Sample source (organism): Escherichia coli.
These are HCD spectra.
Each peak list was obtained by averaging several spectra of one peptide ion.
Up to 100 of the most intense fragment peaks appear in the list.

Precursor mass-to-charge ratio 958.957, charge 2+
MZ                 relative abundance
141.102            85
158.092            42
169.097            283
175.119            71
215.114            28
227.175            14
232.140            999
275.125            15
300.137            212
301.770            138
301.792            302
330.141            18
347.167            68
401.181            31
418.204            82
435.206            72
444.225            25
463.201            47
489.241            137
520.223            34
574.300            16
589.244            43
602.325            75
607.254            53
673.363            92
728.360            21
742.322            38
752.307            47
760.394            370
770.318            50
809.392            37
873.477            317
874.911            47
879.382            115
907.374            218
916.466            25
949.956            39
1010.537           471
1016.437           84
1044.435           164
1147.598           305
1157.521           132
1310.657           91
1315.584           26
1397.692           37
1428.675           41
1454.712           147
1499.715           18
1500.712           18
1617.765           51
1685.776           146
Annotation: 141.10 a_2, 158.09 y_1-17, 169.10 b_2, 175.12 y_1, 215.11 y_2-17, 232.14 y_2, 275.13 int HH, 300.14 b_3, 330.14 y_3-17, 347.17 y_3, 401.18 y_4-17, 418.20 y_4, 435.21 a_4, 463.20 b_4, 489.24 y_5, 520.22 b_5, 574.30 y_11^2+, 589.24 b_6-18, 602.33 y_6, 607.25 b_6, 673.36 y_7, 742.32 a_7, 752.31 b_7-18, 760.39 y_8, 770.32 b_7, 809.39 y_15^2+, 873.48 y_9, 874.91 y_16^2+, 879.38 a_8, 907.37 b_8, 949.96 precursor-18^2+, 1010.54 y_10, 1016.44 a_9, 1044.44 b_9, 1147.60 y_11, 1157.52 b_10, 1310.66 y_12, 1315.58 b_12, 1397.69 y_13, 1428.68 b_13, 1454.71 y_14, 1499.72 b_14, 1500.71 b_14 isotope, 1617.77 y_15, 1685.78 b_16
Sequences that fit:
  PAMYGSYHHISALAADGR (99%)
Mods: none
Backbone bonds with an ion: 16 of 17
From protein: Diaminopimelate decarboxylase (lysA, P00861)
Residues: 308-325